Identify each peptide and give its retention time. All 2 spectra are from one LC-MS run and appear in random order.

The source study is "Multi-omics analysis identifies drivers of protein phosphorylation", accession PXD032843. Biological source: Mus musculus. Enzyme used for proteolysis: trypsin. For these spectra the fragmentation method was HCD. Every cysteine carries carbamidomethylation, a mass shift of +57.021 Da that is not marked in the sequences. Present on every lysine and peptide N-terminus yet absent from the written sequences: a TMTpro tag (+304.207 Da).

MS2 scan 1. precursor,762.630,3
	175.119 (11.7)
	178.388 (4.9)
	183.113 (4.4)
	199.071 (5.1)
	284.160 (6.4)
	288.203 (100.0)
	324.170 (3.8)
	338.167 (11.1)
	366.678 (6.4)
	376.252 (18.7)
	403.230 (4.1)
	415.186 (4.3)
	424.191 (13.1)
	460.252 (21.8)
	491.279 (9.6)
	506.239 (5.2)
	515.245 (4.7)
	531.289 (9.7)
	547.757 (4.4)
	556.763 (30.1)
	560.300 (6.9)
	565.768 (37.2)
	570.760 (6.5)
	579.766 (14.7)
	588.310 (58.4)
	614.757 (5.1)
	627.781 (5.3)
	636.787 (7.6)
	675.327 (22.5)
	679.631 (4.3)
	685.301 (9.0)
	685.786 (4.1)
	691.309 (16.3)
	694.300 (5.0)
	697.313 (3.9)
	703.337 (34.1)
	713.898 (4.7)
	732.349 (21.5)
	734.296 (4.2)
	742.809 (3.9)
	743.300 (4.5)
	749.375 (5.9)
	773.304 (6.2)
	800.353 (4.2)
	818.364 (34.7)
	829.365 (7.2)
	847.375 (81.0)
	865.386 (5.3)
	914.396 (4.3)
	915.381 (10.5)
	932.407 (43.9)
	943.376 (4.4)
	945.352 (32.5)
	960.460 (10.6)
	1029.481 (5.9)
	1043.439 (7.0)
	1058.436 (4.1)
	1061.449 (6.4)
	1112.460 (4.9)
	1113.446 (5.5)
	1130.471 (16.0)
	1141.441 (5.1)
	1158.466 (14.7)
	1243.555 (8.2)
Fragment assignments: y1 +R (175.119) | y2 +L (288.203) | y3 +D (403.230) | y4 +G (460.252) | y5 +A (531.289) | y6 +G (588.310) | y7 +D (703.337) | y8 +D (818.364) | y9 +N (932.407) | y10 +E (1061.449) | b1 +A (376.252) | b2 +D (491.279) | b4 +S[Phospho]D (773.304) | b6 +GD (945.352) | b7 +L (1058.436) | y8-H2O (800.353) | y9-H2O (914.396) | y9-NH3 (915.381) | y10-H2O (1043.439) | y11-H3PO4 (1130.471) | y12-H3PO4 (1243.555) | b3-H3PO4 (560.300) | b4-H3PO4 (675.327) | b5-H3PO4 (732.349) | b6-H3PO4 (847.375) | b7-H3PO4 (960.460)
Top candidate: ADS[Phospho]DGDLS[Phospho]ENDDGAGDLR 99%
RT (min): 14.4

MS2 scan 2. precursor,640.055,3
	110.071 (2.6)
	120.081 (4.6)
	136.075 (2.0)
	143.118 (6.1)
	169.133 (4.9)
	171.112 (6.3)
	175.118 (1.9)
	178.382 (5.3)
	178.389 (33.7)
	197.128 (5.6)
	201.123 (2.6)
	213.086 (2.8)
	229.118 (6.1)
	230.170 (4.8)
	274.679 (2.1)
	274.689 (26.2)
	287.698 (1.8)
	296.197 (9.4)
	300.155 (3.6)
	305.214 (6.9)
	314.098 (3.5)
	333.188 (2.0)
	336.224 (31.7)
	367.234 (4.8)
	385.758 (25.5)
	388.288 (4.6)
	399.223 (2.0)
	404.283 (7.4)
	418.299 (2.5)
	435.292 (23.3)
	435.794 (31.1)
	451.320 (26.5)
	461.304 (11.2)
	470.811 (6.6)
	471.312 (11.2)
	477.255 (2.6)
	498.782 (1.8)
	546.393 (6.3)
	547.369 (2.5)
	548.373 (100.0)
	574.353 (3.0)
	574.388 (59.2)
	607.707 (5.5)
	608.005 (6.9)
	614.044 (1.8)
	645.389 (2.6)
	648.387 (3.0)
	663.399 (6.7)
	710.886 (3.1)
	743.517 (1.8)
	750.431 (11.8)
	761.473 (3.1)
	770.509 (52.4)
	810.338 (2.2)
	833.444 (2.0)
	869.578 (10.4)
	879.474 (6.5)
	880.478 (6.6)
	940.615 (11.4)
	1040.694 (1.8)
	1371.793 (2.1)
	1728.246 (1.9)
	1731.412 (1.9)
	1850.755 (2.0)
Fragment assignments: y1 +K (451.320) | y2 +P (548.373) | y2²⁺ (274.689) | y3 +D (663.399) | y4 +S (750.431) | y5 +E (879.474) | b1 +V (404.283) | b2 +G (461.304) | b3 +I (574.388) | b5 +PV (770.509) | b6 +V (869.578) | b7 +A (940.615) | y3-H2O (645.389) | a3 (546.393) | int(GI-CO) (143.118) | int(PV-CO) (169.133) | int(GI) (171.112) | int(PV) (197.128) | int(VE-CO) (201.123) | int(DP) (213.086) | int(VE) (229.118) | int(PVV) (296.197) | int(AVE) (300.155) | int(GIPV) (367.234) | int(VAVE) (399.223) | cleaved tag (305.214) | y5 13C (880.478)
Top candidate: VGIPVVAVESDPK 99%
RT (min): 77.0